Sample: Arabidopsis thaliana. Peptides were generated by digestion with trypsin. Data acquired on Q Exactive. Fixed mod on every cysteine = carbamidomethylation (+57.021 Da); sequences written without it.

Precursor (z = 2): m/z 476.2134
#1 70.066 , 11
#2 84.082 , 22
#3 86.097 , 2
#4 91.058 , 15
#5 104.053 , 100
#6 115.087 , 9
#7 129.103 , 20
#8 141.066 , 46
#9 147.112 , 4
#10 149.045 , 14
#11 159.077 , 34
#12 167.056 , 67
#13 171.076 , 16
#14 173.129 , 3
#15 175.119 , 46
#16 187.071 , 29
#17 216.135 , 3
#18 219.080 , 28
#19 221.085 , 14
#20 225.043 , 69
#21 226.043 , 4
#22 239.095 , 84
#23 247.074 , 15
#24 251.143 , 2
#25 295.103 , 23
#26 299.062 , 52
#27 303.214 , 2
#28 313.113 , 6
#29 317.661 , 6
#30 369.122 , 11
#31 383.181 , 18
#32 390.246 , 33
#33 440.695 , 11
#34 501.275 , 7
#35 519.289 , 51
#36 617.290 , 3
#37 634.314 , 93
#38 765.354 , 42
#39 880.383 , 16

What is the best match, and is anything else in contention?
ADMDESKR
Est. probability: 99%

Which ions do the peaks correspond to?
| m/z | ion |
|---|---|
| 104.053 | immonium M |
| 634.314 | y5 |
| 519.289 | y4 |
| 175.119 | y1 |
| 765.354 | y6 |
| 159.077 | a2 |
| 390.246 | y3 |
| 187.071 | b2 |
| 219.080 | DM-CO internal |
| 84.082 | immonium K-NH3 |
| 383.181 | y6++ |
| 880.383 | y7 |
| 247.074 | DM internal |
| 440.695 | y7++ |
| 501.275 | y4-H2O |
| 317.661 | y5++ |
| 617.290 | y5-NH3 |
| 216.135 | SK internal |
| 303.214 | y2 |
| 251.143 | y4-H2O++ |